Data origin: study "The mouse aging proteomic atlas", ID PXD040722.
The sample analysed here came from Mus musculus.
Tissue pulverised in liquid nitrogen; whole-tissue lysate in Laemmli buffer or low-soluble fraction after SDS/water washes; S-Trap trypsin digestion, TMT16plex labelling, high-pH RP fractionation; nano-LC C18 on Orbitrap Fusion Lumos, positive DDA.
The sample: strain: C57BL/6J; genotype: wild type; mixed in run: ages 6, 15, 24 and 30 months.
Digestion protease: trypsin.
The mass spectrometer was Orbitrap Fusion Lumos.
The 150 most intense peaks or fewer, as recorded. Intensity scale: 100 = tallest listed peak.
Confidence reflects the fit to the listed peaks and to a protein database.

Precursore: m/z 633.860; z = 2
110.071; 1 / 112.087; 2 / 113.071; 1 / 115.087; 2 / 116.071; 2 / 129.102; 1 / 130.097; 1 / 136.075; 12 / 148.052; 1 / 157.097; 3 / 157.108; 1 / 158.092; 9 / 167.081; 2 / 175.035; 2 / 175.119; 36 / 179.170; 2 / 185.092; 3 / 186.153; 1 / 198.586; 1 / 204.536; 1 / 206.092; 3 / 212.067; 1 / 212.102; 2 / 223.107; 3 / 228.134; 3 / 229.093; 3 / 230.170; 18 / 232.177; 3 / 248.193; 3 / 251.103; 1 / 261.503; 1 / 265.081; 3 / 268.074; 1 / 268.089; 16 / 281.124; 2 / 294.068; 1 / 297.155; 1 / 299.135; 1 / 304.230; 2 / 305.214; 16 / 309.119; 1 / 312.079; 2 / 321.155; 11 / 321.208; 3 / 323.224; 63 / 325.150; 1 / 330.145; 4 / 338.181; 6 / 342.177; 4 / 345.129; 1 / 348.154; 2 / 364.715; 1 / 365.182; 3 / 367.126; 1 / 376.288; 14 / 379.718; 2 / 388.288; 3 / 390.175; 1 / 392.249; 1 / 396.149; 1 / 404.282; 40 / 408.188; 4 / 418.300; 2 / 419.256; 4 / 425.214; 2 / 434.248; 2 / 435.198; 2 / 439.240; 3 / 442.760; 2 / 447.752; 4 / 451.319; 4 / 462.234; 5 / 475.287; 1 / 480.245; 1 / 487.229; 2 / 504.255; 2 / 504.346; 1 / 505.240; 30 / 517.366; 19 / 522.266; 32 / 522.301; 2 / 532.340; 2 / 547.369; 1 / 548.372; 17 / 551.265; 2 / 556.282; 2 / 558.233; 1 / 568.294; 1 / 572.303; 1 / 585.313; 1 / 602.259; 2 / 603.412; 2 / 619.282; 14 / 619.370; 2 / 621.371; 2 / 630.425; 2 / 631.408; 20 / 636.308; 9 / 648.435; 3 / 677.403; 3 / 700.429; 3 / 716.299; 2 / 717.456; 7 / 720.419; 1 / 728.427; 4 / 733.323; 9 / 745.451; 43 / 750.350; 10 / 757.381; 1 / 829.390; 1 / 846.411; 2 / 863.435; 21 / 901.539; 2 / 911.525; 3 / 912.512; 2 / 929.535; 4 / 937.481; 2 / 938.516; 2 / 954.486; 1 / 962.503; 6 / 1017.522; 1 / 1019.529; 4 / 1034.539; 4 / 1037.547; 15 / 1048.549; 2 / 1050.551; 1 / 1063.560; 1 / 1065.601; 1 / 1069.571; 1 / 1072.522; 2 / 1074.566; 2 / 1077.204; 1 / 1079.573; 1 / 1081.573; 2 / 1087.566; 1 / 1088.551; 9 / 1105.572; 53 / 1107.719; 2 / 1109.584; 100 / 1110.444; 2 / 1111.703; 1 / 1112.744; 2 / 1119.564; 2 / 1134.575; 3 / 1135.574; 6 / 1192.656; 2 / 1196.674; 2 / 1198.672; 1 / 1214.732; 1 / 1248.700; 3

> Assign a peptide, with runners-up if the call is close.
#1 (tmtpro)-VINNPSYR [0.99]

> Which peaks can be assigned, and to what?
y_1	175.119
y_2	338.181
y_3	425.214
y_4	522.266
y_5	636.308
y_6	750.350
y_7	863.435
b_1	404.282
b_2	517.366
b_3	631.408
b_4	745.451
b_6	929.535
y_1-H2O	157.108
y_1-NH3	158.092
y_2-NH3	321.155
y_3-NH3	408.188
y_4-H2O	504.255
y_4-NH3	505.240
y_5-NH3	619.282
y_6-NH3	733.323
y_7-NH3	846.411
b_4-NH3	728.427
b_6-H2O	911.525
b_6-NH3	912.512
a_1	376.288
a_3	603.412
a_4	717.456
a_6	901.539
internal PS-CO	157.097
internal PS-H2O	167.081
internal PS	185.092
internal NP	212.102
internal SY-CO	223.107
internal IN	228.134
internal NN	229.093
internal SY	251.103
internal NPS-H2O	281.124
internal NPS	299.135
internal PSY-H2O	330.145
internal INN	342.177
internal PSY	348.154
R-NH3 immonium	112.087
Y immonium	136.075
intact tag	305.214

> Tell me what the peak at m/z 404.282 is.
mz=404.282; ion=b_1; description=the first residue (V), charge 1+

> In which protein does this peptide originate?
2-hydroxyacylsphingosine 1-beta-galactosyltransferase (Ugt8, Q64676), residues 416 to 423.

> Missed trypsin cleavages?
Zero.